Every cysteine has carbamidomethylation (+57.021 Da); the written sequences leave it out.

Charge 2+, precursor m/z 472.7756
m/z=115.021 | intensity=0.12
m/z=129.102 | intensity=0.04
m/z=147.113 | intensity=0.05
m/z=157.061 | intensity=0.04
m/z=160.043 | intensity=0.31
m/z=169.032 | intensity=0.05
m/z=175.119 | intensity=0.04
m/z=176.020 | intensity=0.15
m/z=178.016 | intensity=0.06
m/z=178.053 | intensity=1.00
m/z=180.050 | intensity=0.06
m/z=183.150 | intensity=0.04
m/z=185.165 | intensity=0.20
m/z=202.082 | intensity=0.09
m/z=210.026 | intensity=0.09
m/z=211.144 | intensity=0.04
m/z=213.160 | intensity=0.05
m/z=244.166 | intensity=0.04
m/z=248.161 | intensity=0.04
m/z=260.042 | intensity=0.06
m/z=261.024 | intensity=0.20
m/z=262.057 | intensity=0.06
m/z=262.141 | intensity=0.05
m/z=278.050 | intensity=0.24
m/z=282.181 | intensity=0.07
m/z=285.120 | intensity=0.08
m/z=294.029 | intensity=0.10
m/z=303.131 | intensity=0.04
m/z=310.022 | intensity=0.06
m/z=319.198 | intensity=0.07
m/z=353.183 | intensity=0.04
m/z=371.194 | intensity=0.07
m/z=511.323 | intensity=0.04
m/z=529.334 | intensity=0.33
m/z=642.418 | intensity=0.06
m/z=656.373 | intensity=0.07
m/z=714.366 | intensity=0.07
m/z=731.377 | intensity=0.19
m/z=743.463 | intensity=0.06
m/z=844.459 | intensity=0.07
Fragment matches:
147.113	y1 +K
248.161	y2 +T
319.198	y3 +A
529.334	y5 +PL
642.418	y6 +L
743.463	y7 +T
202.082	b2 +SN
303.131	b3 +T
129.102	y1-H2O
511.323	y5-H2O
285.120	b3-H2O
Shortlist:
* SNTLPLATK	0.99
Mods: none; Molecular formula: C41H73N11O14; Theoretical neutral mass: 943.5338 Da; Mass error: +3.0 ppm; Backbone bonds with an ion: 6 of 8; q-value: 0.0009; Organism: Mus musculus; Residues the ladder does not order: S1-N2, P5-L6

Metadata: Sample source (organism): Mus musculus. The sample: strain: EGFP-SSC cell line; material: spermatogonial stem cell lysate; treatment: H3K9me2 peptide bait; time: 48 h differentiation co-culture; extract: biotin-streptavidin peptide pull-down, on-bead digest. Cleavage enzyme: trypsin. The instrument was Orbitrap Fusion Lumos. These are deconvoluted peaks, so an ion of higher charge, the precursor included, can appear at its 1+ m/z.